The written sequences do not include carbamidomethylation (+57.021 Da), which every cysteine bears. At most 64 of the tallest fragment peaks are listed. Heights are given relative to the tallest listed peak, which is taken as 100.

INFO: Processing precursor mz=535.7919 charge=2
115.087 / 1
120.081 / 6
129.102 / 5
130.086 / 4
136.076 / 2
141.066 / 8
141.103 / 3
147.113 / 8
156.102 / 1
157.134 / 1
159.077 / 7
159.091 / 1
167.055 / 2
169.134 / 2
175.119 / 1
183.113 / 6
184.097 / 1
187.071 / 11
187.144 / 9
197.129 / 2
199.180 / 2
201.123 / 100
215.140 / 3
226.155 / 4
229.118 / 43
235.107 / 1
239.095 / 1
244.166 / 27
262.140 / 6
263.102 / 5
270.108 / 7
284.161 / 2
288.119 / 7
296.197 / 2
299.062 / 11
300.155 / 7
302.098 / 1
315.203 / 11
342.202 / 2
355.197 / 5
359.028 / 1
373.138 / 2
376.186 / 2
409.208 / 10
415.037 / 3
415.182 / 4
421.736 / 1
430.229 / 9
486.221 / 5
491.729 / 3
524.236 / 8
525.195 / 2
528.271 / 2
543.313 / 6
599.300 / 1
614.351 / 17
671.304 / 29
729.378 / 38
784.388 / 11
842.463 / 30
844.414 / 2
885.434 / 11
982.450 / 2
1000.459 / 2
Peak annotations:
y1-H2O 129.10
y1-NH3 130.09
y1 147.11
internal DA-CO 159.08
internal DA 187.07
a2 201.12
y2-H2O 226.16
b2 229.12
y2 244.17
internal LDA 300.16
y3 315.20
b3 342.20
internal DAID 415.18
y8++ 421.74
y4 430.23
b5 528.27
y5 543.31
y6 614.35
y7 729.38
y8 842.46
Best match: DLLDAIDAPK
Posterior probability: 99%
Elemental formula: C47H79N11O17
Calculated mass: 1069.5655 Da
Mass error: +3.5 ppm
Cleavages seen: 8 of 9
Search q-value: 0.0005
From protein: DUF2059 domain-containing protein (C7S16_1635, A0AAW9D581)
Taxon: Burkholderia thailandensis
Order not fixed by the main ion series: D1-L2

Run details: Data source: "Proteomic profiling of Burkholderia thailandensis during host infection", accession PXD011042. The study's record names Homo sapiens and Burkholderia thailandensis. The study applies BONCAT labelling (azidonorleucine incorporated through an engineered methionyl-tRNA synthetase, then biotin click chemistry and streptavidin enrichment) to Burkholderia thailandensis. It profiles the bacterial proteome during infection of A549 human lung epithelial cells and compares it with bacterial monoculture in LB. Input lysates and enriched eluates were analysed, with three biological replicates per condition for the quantitative comparison. The sample: extract: total lysate (input); fraction: gel band 9. The proteins had been digested by trypsin. Instrument = Q Exactive.